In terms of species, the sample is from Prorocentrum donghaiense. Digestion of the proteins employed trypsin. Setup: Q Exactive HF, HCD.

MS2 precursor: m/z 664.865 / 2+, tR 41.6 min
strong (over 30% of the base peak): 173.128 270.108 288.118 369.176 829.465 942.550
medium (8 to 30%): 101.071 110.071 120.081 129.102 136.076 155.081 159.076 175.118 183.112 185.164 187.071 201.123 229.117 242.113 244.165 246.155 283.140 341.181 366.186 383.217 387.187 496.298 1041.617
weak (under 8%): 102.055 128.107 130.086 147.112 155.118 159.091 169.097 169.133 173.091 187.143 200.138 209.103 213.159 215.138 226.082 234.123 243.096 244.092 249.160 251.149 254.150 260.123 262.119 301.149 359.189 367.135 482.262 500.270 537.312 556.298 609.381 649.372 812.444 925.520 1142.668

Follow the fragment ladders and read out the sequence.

The precursor at m/z 664.865, charge 2+, has a neutral mass of 1327.715 Da.

The y-ion series, read from the C-terminus, with a start of 19.018 (water plus a proton):
y1 175.118: +156.100 = R
y2 246.155: +71.037 = A
y3 383.217: +137.062 = H
y4 496.298: +113.081 = L/I
y5 609.381: +113.083 = L/I
y7 829.465: +220.084 = perhaps G + Y (order unknown)
y8 942.550: +113.085 = L/I
y9 1041.617: +99.067 = V
y10 1142.668: +101.051 = T
Final y -> MH+: 186.05 = perhaps A + D, or E + G (order unknown)

b ladder from the N-terminus, baseline proton = 1.007:
b(n) 187.071: +186.064 = perhaps W, or A + D, or E + G (order unknown)
b(n) 288.118: +101.047 = T
b(n) 387.187: +99.069 = V
b(n) 500.270: +113.083 = L/I

From these steps alone: [186.064 Da]TVL[220.084 Da]LLHAR. Leu and Ile weigh the same, so both are written L.

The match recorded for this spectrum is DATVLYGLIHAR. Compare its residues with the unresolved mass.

186.064 = DA (calculated 186.064)
220.084 = YG (calculated 220.085)
Its calculated mass is 1327.725 Da, and the precursor gives 1327.715.

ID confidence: 90%
Peak annotations:
829.465: y7
270.108: b3-H2O
942.550: y8
288.118: b3
173.128: TV-CO internal
369.176: b4-H2O
187.071: b2
175.118: y1
201.123: TV internal
110.071: imm H
159.076: a2
387.187: b4
496.298: y4
1041.617: y9
136.076: imm Y
383.217: y3
185.164: VL-CO internal
366.186: y3-NH3
246.155: y2
155.081: AT-H2O internal
183.112: TV-H2O internal
609.381: y5
213.159: VL internal
482.262: b5-H2O
260.123: a3
500.270: b5
812.444: y7-NH3
173.091: AT internal
925.520: y8-NH3
251.149: IH internal
359.189: a4
209.103: HA internal
649.372: y6-NH3
1142.668: y10